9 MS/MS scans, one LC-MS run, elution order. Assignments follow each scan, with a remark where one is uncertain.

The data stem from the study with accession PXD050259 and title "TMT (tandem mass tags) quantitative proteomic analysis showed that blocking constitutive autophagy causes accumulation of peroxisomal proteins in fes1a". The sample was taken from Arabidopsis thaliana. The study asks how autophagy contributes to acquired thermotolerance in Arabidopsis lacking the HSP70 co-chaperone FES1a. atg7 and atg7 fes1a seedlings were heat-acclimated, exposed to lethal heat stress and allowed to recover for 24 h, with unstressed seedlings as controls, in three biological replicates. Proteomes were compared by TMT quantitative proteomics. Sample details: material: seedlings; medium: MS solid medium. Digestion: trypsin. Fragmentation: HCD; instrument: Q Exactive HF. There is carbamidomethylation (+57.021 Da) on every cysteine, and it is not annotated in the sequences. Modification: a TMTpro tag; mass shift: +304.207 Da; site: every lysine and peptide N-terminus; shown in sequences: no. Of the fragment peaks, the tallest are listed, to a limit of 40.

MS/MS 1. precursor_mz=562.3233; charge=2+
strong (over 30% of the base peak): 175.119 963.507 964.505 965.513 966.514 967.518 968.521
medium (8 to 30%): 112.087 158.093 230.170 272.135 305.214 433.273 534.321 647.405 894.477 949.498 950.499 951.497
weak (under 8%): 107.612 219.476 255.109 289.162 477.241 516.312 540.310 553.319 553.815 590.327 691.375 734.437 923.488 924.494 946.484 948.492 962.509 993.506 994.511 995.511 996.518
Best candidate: QTLSTNR
Certainty: confident
Not ruled out: none close
Formula: C40[13C]7H83N13[15N]2O16 | Cleavages seen: 6 of 6
Explained peaks:
175.119: y1 +R
289.162: y2 +N
477.241: y4 +ST
590.327: y5 +L
691.375: y6 +T
433.273: b1 +Q
534.321: b2 +T
647.405: b3 +L
734.437: b4 +S
158.093: y1-NH3
272.135: y2-NH3
516.312: b2-H2O
553.319: p-H2O^2
553.815: p-NH3^2
112.087: immonium R-NH3
305.214: intact tag

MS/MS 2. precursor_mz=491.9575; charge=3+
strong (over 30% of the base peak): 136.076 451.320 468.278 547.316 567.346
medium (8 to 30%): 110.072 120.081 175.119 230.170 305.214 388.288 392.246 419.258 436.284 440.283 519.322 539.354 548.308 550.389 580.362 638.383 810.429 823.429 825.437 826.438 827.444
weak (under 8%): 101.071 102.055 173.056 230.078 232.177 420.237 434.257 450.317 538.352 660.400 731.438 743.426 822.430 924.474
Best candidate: NQIAYEK
Certainty: fairly confident
Not ruled out: none close
Formula: C54[13C]14H110N12[15N]4O19 | Cleavages seen: 6 of 6
Explained peaks:
451.320: y1 +K
580.362: y2 +E
743.426: y3 +Y
419.258: b1 +N
547.316: b2 +Q
660.400: b3 +I
731.438: b4 +A
519.322: a2
101.071: immonium Q
102.055: immonium E
136.076: immonium Y
305.214: intact tag

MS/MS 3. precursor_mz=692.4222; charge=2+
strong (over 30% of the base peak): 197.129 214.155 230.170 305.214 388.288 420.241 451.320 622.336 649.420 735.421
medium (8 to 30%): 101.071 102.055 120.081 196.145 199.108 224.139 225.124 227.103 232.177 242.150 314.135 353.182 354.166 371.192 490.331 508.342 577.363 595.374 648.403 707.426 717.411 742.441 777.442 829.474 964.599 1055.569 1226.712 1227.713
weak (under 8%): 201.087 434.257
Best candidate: ETSIPTK
Certainty: fairly confident
Not ruled out: none close
Formula: C49[13C]14H108N10[15N]4O19 | Cleavages seen: 4 of 6
Explained peaks:
451.320: y1 +K
649.420: y3 +PT
434.257: b1 +E
622.336: b3 +TS
735.421: b4 +I
717.411: b4-H2O
707.426: a4
102.055: immonium E
305.214: intact tag

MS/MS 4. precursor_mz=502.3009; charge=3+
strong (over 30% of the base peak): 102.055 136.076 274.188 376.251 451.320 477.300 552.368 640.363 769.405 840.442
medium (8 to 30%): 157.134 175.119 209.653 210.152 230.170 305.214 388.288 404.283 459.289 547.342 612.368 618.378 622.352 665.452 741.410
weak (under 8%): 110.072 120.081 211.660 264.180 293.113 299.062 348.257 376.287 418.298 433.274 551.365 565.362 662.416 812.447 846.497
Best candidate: ATYEAITK
Certainty: confident
Not ruled out: none close
Formula: C56[13C]14H115N11[15N]4O20 | Cleavages seen: 7 of 7
Explained peaks:
451.320: y1 +K
552.368: y2 +T
665.452: y3 +I
433.274: y5^2 +EA
376.251: b1 +A
477.300: b2 +T
640.363: b3 +Y
769.405: b4 +E
840.442: b5 +A
459.289: b2-H2O
622.352: b3-H2O
348.257: a1
612.368: a3
741.410: a4
812.447: a5
293.113: int YE
102.055: immonium E
136.076: immonium Y
305.214: intact tag

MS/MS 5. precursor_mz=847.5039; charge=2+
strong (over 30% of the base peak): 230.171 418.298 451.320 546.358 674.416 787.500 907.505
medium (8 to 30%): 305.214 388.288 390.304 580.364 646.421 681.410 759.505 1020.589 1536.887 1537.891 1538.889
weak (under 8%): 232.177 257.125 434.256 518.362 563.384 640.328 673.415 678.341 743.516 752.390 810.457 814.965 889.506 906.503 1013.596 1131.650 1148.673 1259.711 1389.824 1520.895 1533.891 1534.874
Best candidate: LQQLPETEK
Certainty: confident
Not ruled out: none close
Formula: C63[13C]14H130N14[15N]4O23 | Cleavages seen: 8 of 8
Explained peaks:
451.320: y1 +K
580.364: y2 +E
681.410: y3 +T
810.457: y4 +E
907.505: y5 +P
1020.589: y6 +L
418.298: b1 +L
546.358: b2 +Q
674.416: b3 +Q
787.500: b4 +L
1013.596: b6 +PE
390.304: a1
518.362: a2
646.421: a3
759.505: a4
257.125: int QQ
305.214: intact tag

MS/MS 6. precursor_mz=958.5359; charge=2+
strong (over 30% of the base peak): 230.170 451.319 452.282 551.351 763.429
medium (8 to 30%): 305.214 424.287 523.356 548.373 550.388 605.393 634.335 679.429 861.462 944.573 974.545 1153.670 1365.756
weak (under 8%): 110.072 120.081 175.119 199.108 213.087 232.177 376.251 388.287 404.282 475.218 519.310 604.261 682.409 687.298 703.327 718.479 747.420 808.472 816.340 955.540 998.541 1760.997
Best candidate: FVPDPTFEEVK
Certainty: confident
Not ruled out: none close
Formula: C78[13C]14H140N14[15N]4O25 | Cleavages seen: 8 of 10
Explained peaks:
451.319: y1 +K
550.388: y2 +V
679.429: y3 +E
808.472: y4 +E
955.540: y5 +F
452.282: b1 +F
551.351: b2 +V
763.429: b4 +PD
424.287: a1
523.356: a2
199.108: int PT
213.087: int PD
475.218: int PTFE
604.261: int PTFEE
687.298: int PDPTFE
703.327: int PTFEEV
120.081: immonium F
305.214: intact tag

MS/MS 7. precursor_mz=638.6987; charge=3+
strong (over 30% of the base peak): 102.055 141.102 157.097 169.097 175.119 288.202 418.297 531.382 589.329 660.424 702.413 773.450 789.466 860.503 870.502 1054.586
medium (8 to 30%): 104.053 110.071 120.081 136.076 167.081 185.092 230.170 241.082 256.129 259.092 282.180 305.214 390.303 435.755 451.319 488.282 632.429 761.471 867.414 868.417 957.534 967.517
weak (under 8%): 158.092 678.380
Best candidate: LLEEAPSPALTAELR
Certainty: confident
Not ruled out: none close
Formula: C79[13C]7H145N19[15N]2O27 | Cleavages seen: 13 of 14
Explained peaks:
175.119: y1 +R
288.202: y2 +L
488.282: y4 +AE
589.329: y5 +T
702.413: y6 +L
773.450: y7 +A
870.502: y8 +P
435.755: y8^2
957.534: y9 +S
1054.586: y10 +P
418.297: b1 +L
531.382: b2 +L
660.424: b3 +E
789.466: b4 +E
860.503: b5 +A
158.092: y1-NH3
390.303: a1
632.429: a3
761.471: a4
141.102: int AP-CO
157.097: int PS-CO
167.081: int PS-H2O
169.097: int AP
185.092: int PS
241.082: int EE-H2O
256.129: int APS
259.092: int EE
282.180: int PAL
102.055: immonium E
305.214: intact tag

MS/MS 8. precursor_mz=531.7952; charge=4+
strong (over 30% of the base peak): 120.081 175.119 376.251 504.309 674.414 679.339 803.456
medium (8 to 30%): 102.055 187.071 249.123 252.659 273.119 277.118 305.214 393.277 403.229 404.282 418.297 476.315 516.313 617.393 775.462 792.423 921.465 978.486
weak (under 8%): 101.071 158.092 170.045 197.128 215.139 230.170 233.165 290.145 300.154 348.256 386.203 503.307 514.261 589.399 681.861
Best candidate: LEGDRESTLGFVDLLR
Certainty: fairly confident
Not ruled out: none close
Formula: C87[13C]7H155N23[15N]2O30 | Cleavages seen: 4 of 15
Explained peaks:
175.119: y1 +R
516.313: y4 +DLL
418.297: b1 +L
681.861: b10^2
158.092: y1-NH3
102.055: immonium E
120.081: immonium F
305.214: intact tag
Further peaks fit a co-eluting peptide: AQLGEIFELDR, 3+, precursor 532.30. Ions: y2 290.145, y3 403.229, b2 504.309, b3 617.393, b4 674.414, y5 679.339, y6 792.423, b5 803.456, y7 921.465, y8 978.486

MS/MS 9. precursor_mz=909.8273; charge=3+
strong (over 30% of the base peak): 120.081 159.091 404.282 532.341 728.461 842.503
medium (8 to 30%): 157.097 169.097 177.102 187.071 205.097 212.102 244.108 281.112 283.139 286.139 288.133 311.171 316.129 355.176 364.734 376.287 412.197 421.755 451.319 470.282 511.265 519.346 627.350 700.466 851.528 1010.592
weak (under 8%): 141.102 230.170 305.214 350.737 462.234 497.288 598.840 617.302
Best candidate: LTPEEM[Oxidation]TELEAIAQPGFVK
Certainty: tentative
Not ruled out: none close
Explained peaks:
451.319: y1 +K
851.528: y5
519.346: b2 +LT
120.081: immonium F
305.214: intact tag